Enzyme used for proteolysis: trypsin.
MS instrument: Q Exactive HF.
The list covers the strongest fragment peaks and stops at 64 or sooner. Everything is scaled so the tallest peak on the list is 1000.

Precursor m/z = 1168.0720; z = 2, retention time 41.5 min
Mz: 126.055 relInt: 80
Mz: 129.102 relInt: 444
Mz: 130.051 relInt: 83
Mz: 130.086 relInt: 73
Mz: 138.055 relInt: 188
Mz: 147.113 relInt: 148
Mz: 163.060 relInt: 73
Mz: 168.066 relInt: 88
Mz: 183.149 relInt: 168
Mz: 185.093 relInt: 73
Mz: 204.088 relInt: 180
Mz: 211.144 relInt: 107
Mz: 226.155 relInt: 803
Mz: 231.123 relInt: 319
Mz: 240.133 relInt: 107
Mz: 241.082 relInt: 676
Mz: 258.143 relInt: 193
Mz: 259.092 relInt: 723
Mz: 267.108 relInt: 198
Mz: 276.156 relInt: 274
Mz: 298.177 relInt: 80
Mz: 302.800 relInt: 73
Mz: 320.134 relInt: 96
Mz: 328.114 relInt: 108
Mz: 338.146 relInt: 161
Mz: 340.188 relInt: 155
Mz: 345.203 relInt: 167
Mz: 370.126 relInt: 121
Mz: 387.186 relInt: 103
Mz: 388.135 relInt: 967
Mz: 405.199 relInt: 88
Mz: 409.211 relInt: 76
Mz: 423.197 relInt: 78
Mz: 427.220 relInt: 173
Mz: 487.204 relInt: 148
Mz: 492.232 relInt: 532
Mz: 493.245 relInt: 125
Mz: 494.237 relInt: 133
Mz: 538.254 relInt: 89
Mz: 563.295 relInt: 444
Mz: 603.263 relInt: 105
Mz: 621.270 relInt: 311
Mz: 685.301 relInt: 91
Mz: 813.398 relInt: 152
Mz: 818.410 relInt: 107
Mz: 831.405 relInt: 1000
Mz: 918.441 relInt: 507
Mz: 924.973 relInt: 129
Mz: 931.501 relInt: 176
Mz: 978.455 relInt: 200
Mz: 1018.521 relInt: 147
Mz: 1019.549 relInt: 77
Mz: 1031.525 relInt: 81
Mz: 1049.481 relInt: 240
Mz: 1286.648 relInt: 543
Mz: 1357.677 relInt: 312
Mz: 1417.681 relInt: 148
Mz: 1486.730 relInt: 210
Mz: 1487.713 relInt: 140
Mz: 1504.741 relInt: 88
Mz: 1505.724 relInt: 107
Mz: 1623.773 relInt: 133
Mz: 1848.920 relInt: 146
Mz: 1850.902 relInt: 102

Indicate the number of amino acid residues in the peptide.
21 residues.

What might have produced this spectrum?
1) [+42.0106]-SEEVPKHEAPSAISPIESEEK (almost certain, 99%)

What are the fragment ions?
129.102 [y1-H2O], 130.051 [b1], 130.086 [y1-NH3], 147.113 [y1], 183.149 [int(PI-CO)], 185.093 [int(PS)], 211.144 [int(PI)], 226.155 [int(PK)], 241.082 [b2-H2O], 258.143 [y2-H2O], 259.092 [b2], 267.108 [int(HE)], 276.156 [y2], 298.177 [int(ISP)], 320.134 [int(HEA-H2O)], 338.146 [int(HEA)], 340.188 [int(PIE)], 370.126 [b3-H2O], 387.186 [y3-H2O], 388.135 [b3], 405.199 [y3], 427.220 [int(SPIE)], 487.204 [b4], 492.232 [y4], 563.295 [int(PKHEA)], 603.263 [y5-H2O], 621.270 [y5], 685.301 [int(PIESEE)], 813.398 [y7-H2O], 831.405 [y7], 918.441 [y8], 924.973 [y17++], 978.455 [b8], 1031.525 [y9], 1049.481 [b9], 1286.648 [y12], 1357.677 [y13], 1417.681 [b13], 1486.730 [y14], 1487.713 [b14-NH3], 1504.741 [b14], 1623.773 [y15], 1848.920 [y17]

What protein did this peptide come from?
Riboflavin transporter MCH5 (ALT_1517, A0AAN4PDU8, Aspergillus lentulus), residues 2 to 22; it is shared, with other genes numbering 1.

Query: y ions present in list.
y1, y2, y3, y4, y5, y7, y8, y9, y12, y13, y14, y15 and y17.

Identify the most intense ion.
For m/z 831.405, the assignment is y7: the last 7 residues (PIESEEK), charge 1+.

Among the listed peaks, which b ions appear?
b1, b2, b3, b4, b8, b9, b13 and b14.